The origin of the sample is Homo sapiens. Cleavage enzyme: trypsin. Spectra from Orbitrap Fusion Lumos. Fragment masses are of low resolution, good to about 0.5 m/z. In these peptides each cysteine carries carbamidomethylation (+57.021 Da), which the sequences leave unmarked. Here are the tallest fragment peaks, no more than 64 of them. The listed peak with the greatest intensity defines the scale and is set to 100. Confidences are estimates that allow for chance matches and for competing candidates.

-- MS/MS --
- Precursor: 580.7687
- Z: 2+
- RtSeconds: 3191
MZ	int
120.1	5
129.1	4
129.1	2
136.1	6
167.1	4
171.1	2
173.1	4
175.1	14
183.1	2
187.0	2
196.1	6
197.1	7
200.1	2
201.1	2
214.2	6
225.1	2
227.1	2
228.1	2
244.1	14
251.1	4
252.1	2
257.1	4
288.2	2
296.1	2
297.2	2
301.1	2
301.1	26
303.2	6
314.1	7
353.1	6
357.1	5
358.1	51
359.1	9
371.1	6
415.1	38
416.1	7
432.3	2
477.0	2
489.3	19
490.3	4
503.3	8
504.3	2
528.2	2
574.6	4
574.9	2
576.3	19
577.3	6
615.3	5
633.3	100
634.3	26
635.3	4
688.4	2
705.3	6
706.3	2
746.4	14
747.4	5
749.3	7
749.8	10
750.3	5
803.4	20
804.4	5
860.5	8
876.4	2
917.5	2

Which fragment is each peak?
y1+ +R at 175.1; y4+ +PGS at 416.1; y8+ at 746.4; y9+ +G at 803.4; y10+ +G at 860.5; y11+ +G at 917.5; b2+ +AT at 173.1; b3+ +A at 244.1; b4+ +G at 301.1; b5+ +G at 358.1; b6+ +G at 415.1; b5+ isotope at 359.1; y8+ isotope at 747.4; y9+ isotope at 804.4

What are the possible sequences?
ATAGGGSGADPGSR, probability 99%

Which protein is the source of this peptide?
Nicastrin (NCSTN, Q92542), residues 2 to 15.

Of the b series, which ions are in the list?
b2, b3, b4, b5 and b6.

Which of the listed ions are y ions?
y1, y4, y8, y9, y10 and y11.

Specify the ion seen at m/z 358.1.
That's b5+ at m/z 358.1, in other words the first 5 residues (ATAGG), charge 1+.